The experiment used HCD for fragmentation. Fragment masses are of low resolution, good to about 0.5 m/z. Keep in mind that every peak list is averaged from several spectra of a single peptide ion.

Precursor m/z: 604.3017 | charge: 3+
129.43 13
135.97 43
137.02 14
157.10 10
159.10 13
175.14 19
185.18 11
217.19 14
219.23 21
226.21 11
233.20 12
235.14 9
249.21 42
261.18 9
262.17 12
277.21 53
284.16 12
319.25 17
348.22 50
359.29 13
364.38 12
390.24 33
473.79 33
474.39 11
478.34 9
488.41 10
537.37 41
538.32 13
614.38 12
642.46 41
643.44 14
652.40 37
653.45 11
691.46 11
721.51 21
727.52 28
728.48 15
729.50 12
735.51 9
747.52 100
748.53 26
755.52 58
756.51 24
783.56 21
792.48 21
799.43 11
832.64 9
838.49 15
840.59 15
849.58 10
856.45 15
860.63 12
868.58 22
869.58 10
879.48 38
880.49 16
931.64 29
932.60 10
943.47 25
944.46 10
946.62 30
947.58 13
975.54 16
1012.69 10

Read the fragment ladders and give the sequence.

Neutral precursor mass: 1809.883 Da, from m/z 604.3017 at charge 3+.

In the y series, reading runs from the C-terminus and begins at water plus a proton (19.018):
y1 175.14: +156.12 = R
y2 262.17: +87.03 = S
y3 319.25: +57.08 = G
y4 390.24: +70.99 = A
y5 537.37: +147.13 = F
y6 652.40: +115.03 = D
y7 799.43: +147.03 = tentatively F, or M(+15.99)
y8 856.45: +57.02 = G
y9 943.47: +87.02 = S
The gap from the last y ion to the whole peptide (MH+) is 867.42, which corresponds to a gap, not read here

From a start of one proton (1.007), the b ions read from the N-terminal end:
b? 359.29: +358.28 = a gap, not read here
b? 642.46: +283.17 = possibly P + W (order not shown)
b? 755.52: +113.06 = L/I
b? 868.58: +113.06 = L/I
b? 1012.69: +144.11 = possibly G + S (order not shown)

Result: <358.28><283.17>LLSG<147.03>DFAGSR, incomplete where a mass is shown. L = Leu or Ile.

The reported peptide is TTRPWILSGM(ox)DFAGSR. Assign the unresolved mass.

358.28: TTR, 358.196 by calculation
283.17: PW, 283.132 by calculation
147.03: M(ox), 147.035 by calculation
Peptide mass: 1809.883 Da (calculated).

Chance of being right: 99%
Matched peaks: b6 = 755.52 | y5 = 537.37 | b5 = 642.46 | y6 = 652.40 | y4 = 390.24 | y9 = 943.47 | b6 isotope = 756.51 | b7 = 868.58 | y1 = 175.14 | y3 = 319.25 | y8 = 856.45 | a7 = 840.59 | b5 isotope = 643.44 | y5 isotope = 538.32 | b3 = 359.29 | imm. W = 159.10 | a5 = 614.38 | y2 = 262.17 | b2-H2O = 185.18 | y6 isotope = 653.45 | y7 = 799.43 | b9 = 1012.69 | b7 isotope = 869.58 | y9 isotope = 944.46 | b8++ = 478.34